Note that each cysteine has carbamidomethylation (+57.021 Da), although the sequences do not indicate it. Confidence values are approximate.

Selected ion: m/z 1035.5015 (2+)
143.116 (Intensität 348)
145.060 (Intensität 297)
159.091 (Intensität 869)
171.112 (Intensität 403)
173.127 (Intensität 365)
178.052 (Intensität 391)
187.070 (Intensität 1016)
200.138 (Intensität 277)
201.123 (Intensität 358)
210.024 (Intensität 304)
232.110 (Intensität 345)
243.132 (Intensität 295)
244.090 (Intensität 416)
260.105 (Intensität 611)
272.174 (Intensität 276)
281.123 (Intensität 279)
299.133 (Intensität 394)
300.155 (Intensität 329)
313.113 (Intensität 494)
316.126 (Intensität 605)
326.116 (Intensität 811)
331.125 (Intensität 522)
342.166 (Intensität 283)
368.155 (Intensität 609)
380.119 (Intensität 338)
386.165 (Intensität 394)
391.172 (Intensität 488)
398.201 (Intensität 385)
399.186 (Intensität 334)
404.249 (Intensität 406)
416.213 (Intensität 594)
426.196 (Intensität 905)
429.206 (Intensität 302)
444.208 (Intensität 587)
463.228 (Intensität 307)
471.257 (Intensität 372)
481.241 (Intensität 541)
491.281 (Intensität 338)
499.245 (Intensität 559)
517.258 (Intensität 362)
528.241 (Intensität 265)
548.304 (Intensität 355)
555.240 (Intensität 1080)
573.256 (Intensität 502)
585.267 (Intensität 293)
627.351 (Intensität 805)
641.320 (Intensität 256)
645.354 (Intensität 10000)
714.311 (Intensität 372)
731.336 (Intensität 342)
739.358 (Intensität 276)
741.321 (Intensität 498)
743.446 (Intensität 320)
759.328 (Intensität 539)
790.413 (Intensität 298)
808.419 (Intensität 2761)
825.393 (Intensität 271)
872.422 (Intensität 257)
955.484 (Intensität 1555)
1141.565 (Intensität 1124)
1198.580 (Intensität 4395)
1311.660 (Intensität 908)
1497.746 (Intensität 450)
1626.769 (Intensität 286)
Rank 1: SGQ[+0.9840]GLEWIGWFYPGSGSIK
Probability: 0.98
Lower-ranked matches: none
Modified residues: deamidation on Q3
Elemental formula: C98H136N22O28
Mass error: -0.5 ppm
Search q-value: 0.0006
Order not fixed by the main ion series: S1-G2, Q3-G4, G16-K19
Assigned peaks: 404.249 is y4; 491.281 is y5; 548.304 is y6; 645.354 is y7; 808.419 is y8; 955.484 is y9; 1141.565 is y10; 1198.580 is y11; 1311.660 is y12; 1497.746 is y13; 145.060 is b2; 331.125 is b4; 444.208 is b5; 573.256 is b6; 759.328 is b7; 872.422 is b8; 627.351 is y7-18; 790.413 is y8-18; 313.113 is b4-18; 426.196 is b5-18; 555.240 is b6-18; 741.321 is b7-18; 416.213 is a5; 731.336 is a7; 143.116 is int. GL-28; 171.112 is int. GL; 173.127 is int. SI-28; 187.070 is int. GQ[+0.9840]; 201.123 is int. SI; 243.132 is int. LE; 244.090 is int. GQ[+0.9840]G; 299.133 is int. PGSG; 300.155 is int. Q[+0.9840]GL; 316.126 is int. EW; 386.165 is int. PGSGS; 391.172 is int. GWF; 159.091 is imm W

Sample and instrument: Material from Mus musculus was analysed. Sample conditions: strain: C57BL/6J; material: testis; time: 8 weeks of age; extract: calmodulin immunoprecipitation eluate. Enzyme: trypsin. The data come from Q Exactive HF. Fragments with a clear isotope pattern were recalculated as singly charged ions.